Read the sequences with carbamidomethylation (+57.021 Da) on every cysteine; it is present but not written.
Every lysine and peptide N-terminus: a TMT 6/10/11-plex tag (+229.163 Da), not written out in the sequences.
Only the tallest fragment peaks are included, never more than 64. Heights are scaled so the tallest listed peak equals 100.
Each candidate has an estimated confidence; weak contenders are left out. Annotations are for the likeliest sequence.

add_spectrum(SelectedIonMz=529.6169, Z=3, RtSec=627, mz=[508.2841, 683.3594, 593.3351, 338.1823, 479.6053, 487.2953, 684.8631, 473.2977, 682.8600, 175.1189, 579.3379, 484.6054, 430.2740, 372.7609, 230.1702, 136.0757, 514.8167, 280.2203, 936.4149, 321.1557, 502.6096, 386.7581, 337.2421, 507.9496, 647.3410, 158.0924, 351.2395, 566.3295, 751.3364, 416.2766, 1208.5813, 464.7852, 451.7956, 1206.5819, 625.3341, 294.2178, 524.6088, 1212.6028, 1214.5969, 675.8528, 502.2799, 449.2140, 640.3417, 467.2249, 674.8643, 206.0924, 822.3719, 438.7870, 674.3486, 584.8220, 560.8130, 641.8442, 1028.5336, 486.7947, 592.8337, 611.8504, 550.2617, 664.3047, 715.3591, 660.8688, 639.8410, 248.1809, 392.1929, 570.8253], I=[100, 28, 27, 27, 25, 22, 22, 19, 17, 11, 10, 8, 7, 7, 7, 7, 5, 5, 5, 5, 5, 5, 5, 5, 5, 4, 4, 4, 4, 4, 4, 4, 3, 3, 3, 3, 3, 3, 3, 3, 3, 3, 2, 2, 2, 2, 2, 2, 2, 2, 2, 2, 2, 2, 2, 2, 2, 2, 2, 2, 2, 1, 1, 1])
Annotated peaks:
175.12 → y1 +R
338.18 → y2 +Y
467.22 → y3 +E
294.22 → b1 2+ +K
351.24 → b2 2+ +N
386.76 → b3 2+ +A
430.27 → b4 2+ +S
487.30 → b5 2+ +N
560.81 → b6 2+ +M(+15.99)
625.33 → b7 2+ +E
158.09 → y1-NH3
321.16 → y2-NH3
449.21 → y3-H2O
550.26 → y4-CH4SO
664.30 → y5-CH4SO
751.34 → y6-CH4SO
822.37 → y7-CH4SO
936.41 → y8-CH4SO
508.28 → p-CH4SO 3+
136.08 → immonium Y
230.17 → intact tag
Peptide: KNASNM(+15.99)EYR, probability 99%
Modified residues: oxidation on M6
Elemental formula: C61[13C]8H113N17[15N]2O21S
Theoretical neutral mass: 1585.8288 Da
Precursor error: +0.0 ppm
Matched intensity: 46%
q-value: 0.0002
Protein match: Neuroplastin (Nptn, P97546)
Location: 195-203
Taxon: Rattus norvegicus
Precursor neutral mass: 1585.829 Da
Order taken from the database: none

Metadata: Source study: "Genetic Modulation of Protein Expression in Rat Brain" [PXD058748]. This one is from Rattus norvegicus. Experimental condition: material: whole brain. The peptides result from digestion with trypsin. Precursors were fragmented using HCD; instrument: Orbitrap Fusion.